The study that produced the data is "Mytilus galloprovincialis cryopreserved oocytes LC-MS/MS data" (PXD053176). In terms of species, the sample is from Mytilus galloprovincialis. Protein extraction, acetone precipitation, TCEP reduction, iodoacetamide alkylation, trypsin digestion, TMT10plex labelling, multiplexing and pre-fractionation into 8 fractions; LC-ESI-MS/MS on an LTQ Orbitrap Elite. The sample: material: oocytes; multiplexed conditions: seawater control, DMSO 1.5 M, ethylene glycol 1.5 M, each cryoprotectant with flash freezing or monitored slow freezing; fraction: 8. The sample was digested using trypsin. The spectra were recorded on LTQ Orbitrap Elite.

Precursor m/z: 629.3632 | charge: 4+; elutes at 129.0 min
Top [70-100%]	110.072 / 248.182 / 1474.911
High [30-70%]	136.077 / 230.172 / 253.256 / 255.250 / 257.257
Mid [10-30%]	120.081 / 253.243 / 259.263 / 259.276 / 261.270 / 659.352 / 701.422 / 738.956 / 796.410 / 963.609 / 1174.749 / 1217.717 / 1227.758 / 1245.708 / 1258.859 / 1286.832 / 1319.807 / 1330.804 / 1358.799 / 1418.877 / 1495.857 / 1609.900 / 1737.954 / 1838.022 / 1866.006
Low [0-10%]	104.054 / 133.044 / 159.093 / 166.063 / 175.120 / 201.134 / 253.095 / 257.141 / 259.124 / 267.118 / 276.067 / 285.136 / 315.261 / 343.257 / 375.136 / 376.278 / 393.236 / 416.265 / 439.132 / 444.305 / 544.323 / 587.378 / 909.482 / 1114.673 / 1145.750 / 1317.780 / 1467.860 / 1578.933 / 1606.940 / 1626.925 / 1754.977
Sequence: (+229.16)-YVNK(+229.16)PLLMGMLHDQAAVR
Probability: 99%
Other possibilities: -
Elemental formula: C107[13C]8H190N28[15N]2O28S2 | Mass error: +8.8 ppm | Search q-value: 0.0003 | Protein: Amine oxidase domain-containing protein (MGAL_10B047620, A0A8B6EDY4) | Species: Mytilus galloprovincialis
Peak labels: {"110.072": "immonium H", "230.172": "intact tag", "136.077": "immonium Y", "659.352": "y6", "796.410": "y7", "963.609": "b4", "1286.832": "b7", "544.323": "y5", "104.054": "immonium M", "175.120": "y1", "587.378": "b6^2+", "416.265": "y4", "393.236": "b1"}